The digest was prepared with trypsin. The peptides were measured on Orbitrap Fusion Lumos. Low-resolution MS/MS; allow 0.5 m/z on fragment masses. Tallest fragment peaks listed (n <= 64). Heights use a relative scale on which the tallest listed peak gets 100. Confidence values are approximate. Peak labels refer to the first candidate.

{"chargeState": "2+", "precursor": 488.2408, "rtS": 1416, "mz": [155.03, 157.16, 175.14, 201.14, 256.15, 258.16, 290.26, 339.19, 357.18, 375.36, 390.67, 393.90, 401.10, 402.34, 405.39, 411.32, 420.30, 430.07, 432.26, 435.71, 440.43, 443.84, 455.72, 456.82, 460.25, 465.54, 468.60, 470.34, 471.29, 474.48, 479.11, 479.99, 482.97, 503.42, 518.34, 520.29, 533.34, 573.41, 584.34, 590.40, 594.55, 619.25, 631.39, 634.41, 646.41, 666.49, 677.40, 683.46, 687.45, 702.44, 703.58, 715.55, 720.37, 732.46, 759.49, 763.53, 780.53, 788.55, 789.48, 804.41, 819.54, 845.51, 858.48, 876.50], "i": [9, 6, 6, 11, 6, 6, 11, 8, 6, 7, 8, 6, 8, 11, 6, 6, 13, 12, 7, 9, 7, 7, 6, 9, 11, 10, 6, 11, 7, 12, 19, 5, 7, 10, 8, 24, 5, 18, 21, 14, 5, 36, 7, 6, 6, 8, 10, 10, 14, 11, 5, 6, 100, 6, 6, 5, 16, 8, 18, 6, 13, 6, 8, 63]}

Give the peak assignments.
175.14 [y1 +R] | 290.26 [y2 +D] | 405.39 [y3 +D] | 520.29 [y4 +D] | 619.25 [y5 +V] | 720.37 [y6 +T] | 819.54 [y7 +V] | 876.50 [y8 +G] | 256.15 [b3 +VGV] | 357.18 [b4 +T] | 858.48 [y8-H2O] | 339.19 [b4-H2O]

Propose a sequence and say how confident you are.
VGVTVDDDR
Est. probability: 99%